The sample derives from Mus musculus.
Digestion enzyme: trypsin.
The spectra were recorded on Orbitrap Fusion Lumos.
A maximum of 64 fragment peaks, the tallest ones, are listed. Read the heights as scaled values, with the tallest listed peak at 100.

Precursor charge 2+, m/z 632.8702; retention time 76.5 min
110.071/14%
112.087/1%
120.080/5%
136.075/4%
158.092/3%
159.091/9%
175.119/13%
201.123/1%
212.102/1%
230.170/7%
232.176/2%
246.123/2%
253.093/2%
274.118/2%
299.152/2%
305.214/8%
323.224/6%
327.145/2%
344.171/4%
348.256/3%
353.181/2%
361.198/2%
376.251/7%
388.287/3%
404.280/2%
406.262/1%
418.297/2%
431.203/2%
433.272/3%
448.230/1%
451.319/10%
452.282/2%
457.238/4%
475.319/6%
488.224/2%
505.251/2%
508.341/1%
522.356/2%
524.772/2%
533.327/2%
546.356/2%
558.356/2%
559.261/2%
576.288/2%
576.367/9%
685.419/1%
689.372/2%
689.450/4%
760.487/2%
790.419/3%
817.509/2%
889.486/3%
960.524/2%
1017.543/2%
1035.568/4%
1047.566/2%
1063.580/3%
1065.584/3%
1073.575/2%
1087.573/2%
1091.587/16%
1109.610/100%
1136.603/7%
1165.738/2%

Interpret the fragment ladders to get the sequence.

The precursor ion (m/z 632.8702, charge 2+) has a neutral mass of 1263.726 Da.

Series: y; read from: C-terminus; start: water plus a proton (19.018):
y1 175.119: +156.101 = R
y2 361.198: +186.079 = W
y3 448.230: +87.032 = S
y4 505.251: +57.021 = G
y5 576.288: +71.037 = A
y6 689.372: +113.084 = L/I
y7 790.419: +101.047 = T
y8 889.486: +99.067 = V
Last y ion to whole peptide (MH+): 375.25 = A with the terminal +304.21

b series | from N-terminus | start H+ (1.007):
b1 376.251: +375.244 = A with the terminal +304.21
b2 475.319: +99.068 = V
b3 576.367: +101.048 = T
b4 689.450: +113.083 = L/I
b5 760.487: +71.037 = A
b6 817.509: +57.022 = G
Gap between the last b ion and the whole peptide (MH+, less water): 429.21 = a gap, left open

Spectrum assigned to [+304.2071]-AVTLAGSWR (calc. 1263.726 Da). Caveat: nothing in these steps tells L from I.

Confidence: 0.99
Peak assignments:
175.119 → y1
159.091 → imm W
576.367 → b3
305.214 → whole tag
376.251 → b1
475.319 → b2
344.171 → y2-NH3
689.450 → b4
889.486 → y8
158.092 → y1-NH3
790.419 → y7
348.256 → a1
361.198 → y2
576.288 → y5
558.356 → b3-H2O
760.487 → b5
505.251 → y4
689.372 → y6
488.224 → y4-NH3
431.203 → y3-NH3
559.261 → y5-NH3
817.509 → b6
448.230 → y3
112.087 → imm R-NH3